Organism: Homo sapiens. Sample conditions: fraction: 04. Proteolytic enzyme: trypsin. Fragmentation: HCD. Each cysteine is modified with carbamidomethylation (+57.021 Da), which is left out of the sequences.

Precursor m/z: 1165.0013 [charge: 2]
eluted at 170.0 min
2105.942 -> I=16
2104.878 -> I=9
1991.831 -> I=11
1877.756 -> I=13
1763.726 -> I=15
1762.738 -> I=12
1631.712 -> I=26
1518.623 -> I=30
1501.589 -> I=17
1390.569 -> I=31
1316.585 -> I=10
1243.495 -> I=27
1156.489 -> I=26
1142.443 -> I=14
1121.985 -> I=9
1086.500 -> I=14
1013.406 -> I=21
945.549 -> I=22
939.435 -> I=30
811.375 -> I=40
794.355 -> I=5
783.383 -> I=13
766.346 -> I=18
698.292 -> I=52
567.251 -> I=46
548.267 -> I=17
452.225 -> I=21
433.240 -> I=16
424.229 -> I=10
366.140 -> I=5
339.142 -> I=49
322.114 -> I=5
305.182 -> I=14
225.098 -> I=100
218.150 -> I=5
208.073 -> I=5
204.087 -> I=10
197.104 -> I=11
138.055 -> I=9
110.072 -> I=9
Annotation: {"218.150": "y2 +AK", "305.182": "y3 +S", "433.240": "y4 +Q", "548.267": "y5 +D", "766.346": "y7 +SM", "1013.406": "y9 +SC", "1142.443": "y10 +E", "1243.495": "y11 +T", "1390.569": "y12 +F", "1518.623": "y13 +Q", "1631.712": "y14 +I", "1762.738": "y15 +M", "1877.756": "y16 +D", "2104.878": "y18 +NL", "225.098": "b2 +SH", "339.142": "b3 +N", "452.225": "b4 +L", "567.251": "b5 +D", "698.292": "b6 +M", "811.375": "b7 +I", "939.435": "b8 +Q", "1086.500": "b9 +F", "1316.585": "b11 +TE", "1501.589": "y13-NH3", "322.114": "b3-NH3", "794.355": "b7-NH3", "1763.726": "b15-H2O", "197.104": "a2", "424.229": "a4", "783.383": "a7", "1156.489": "precursor-NH3++", "110.072": "Imm-H"}
Proposed peptides:
1) SHNLDMIQFTESCSMDQSAK (99%)
Modifications: only the fixed ones
Monoisotopic mass: 2327.9821 Da
Precursor mass error: +2.6 ppm
Explained intensity: 89%
Cleavages seen: 15 of 19
Taxon: Homo sapiens
Residues whose order the peaks leave open: S1-H2, S12-C13, S14-M15, A19-K20